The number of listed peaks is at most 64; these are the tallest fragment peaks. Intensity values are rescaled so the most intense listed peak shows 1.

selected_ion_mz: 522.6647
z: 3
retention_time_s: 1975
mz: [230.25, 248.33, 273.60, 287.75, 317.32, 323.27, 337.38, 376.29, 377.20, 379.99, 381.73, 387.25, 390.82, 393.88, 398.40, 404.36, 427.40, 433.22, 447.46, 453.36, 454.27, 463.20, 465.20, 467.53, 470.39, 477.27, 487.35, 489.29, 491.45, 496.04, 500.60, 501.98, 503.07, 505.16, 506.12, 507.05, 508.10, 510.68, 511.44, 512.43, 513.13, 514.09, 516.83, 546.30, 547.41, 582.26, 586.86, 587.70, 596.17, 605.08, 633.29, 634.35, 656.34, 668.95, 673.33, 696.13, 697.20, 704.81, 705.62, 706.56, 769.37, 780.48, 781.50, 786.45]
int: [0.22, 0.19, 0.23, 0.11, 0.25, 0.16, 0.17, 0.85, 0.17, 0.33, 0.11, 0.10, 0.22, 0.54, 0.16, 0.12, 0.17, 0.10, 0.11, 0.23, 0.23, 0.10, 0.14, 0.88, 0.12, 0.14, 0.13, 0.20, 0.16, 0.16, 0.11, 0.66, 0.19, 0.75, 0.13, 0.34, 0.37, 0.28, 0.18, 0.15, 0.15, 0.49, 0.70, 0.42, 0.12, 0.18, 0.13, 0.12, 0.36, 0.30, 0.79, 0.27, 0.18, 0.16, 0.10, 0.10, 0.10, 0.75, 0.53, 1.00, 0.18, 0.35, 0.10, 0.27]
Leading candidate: (+229.16)-RTSVLFSK(+42.01)K(+229.16) (high)
PTMs: a TMT 6/10/11-plex tag on the N-terminus, acetylation on K8 and a TMT 6/10/11-plex tag on K9
Theoretical neutral mass: 1564.9707 Da
Mass error: +1.0 ppm
Bonds covered: 7 of 8
Observed mass: 1564.972 Da
Peak identities: 376.29 (y1); 546.30 (y2); 633.29 (y3); 317.32 (y3^2+); 780.48 (y4); 390.82 (y4^2+); 447.46 (y5^2+); 487.35 (b2); 287.75 (b3^2+); 673.33 (b4); 337.38 (b4^2+); 786.45 (b5); 393.88 (b5^2+); 467.53 (b6^2+); 510.68 (b7^2+); 596.17 (b8^2+); 516.83 (p-H2O^3+); 377.20 (y1 iso1); 547.41 (y2 iso1); 634.35 (y3 iso1); 781.50 (y4 iso1)

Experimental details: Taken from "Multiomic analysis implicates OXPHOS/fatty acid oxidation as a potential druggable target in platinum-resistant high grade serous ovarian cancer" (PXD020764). Derived from Homo sapiens. Experimental condition: material: cells; health: high grade serous ovarian cancer; extract: acetyl-lysine peptide enrichment (acetylome); multiplexed conditions: cell line pairs (platinum-sensitive and resistant), carboplatin 8 h, 24 h or vehicle, plus bridge channel. Proteolytic enzyme: trypsin. The mass spectrometer used was Orbitrap Fusion, with CID as the fragmentation method. Fragment masses are of low resolution, good to about 0.5 m/z.